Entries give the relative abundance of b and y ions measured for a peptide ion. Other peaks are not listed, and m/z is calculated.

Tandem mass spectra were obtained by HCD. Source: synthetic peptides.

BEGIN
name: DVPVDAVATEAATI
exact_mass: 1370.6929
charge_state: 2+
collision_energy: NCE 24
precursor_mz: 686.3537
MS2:
132.102: 69 <y1>
215.103: 33 <b2>
233.150: 100 <y2>
304.187: 7 <y3>
312.155: 26 <b3>
504.266: 7 <y5>
597.288: 31 <b6>
605.314: 10 <y6>
676.351: 17 <y7>
696.356: 18 <b7>
767.393: 12 <b8>
868.441: 11 <b9>
961.484: 82 <y10>
997.484: 6 <b10>
1068.521: 14 <b11>
1139.558: 21 <b12>
1157.605: 11 <y12>
1240.606: 28 <b13>
END

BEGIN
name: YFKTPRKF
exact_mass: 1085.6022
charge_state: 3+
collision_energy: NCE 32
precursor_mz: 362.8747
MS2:
166.086: 7 <y1>
274.171: 3 <y4^2>
294.181: 4 <y2>
324.695: 5 <y5^2>
388.742: 19 <y6^2>
450.282: 5 <y3>
462.277: 12 <y7^2>
547.335: 96 <y4>
648.383: 100 <y5>
776.478: 16 <y6>
END

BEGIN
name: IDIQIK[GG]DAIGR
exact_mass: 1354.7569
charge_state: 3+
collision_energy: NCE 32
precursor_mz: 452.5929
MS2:
175.119: 12 <y1>
229.118: 45 <b2>
232.140: 36 <y2>
342.202: 14 <b3>
345.224: 27 <y3>
387.217: 13 <y6^2>
416.262: 45 <y4>
443.759: 14 <y7^2>
470.261: 21 <b4>
470.759: 17 <b7^2>
507.788: 6 <y8^2>
531.289: 100 <y5>
564.330: 4 <y9^2>
583.345: 4 <b5>
621.844: 4 <y10^2>
773.426: 52 <y6>
886.510: 46 <y7>
1014.569: 14 <y8>
END

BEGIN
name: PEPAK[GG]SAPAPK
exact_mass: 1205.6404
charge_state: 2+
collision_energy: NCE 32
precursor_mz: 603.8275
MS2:
147.113: 2 <y1>
227.103: 31 <b2>
244.166: 29 <y2>
315.203: 3 <y3>
324.155: 1 <b3>
395.193: 2 <b4>
406.735: 1 <y7^2>
412.255: 12 <y4>
442.253: 2 <y8^2>
483.293: 4 <y5>
490.780: 100 <y9^2>
570.325: 14 <y6>
637.330: 2 <b5>
795.400: 3 <b7>
812.462: 8 <y7>
883.500: 7 <y8>
963.489: 9 <b9>
980.552: 71 <y9>
1109.595: 3 <y10>
END

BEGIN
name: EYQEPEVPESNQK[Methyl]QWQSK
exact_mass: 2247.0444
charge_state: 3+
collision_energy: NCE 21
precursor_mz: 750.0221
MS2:
293.113: 2 <b2>
421.172: 3 <b3>
550.214: 7 <b4>
687.344: 22 <y11^2>
736.878: 4 <y12^2>
801.400: 2 <y13^2>
849.926: 100 <y14^2>
914.447: 20 <y15^2>
978.477: 9 <y16^2>
END

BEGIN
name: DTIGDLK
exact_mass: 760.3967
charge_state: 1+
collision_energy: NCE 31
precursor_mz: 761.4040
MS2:
147.113: 23 <y1>
217.082: 23 <b2>
260.197: 100 <y2>
375.224: 20 <y3>
387.187: 24 <b4>
432.245: 76 <y4>
502.214: 53 <b5>
545.329: 43 <y5>
646.377: 40 <y6>
END

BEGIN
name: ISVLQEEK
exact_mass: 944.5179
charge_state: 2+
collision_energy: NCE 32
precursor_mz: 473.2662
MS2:
147.113: 8 <y1>
201.123: 35 <b2>
276.155: 10 <y2>
300.192: 5 <b3>
323.674: 1 <y5^2>
373.208: 2 <y6^2>
405.198: 13 <y3>
533.257: 21 <y4>
646.341: 54 <y5>
745.409: 54 <y6>
832.441: 100 <y7>
END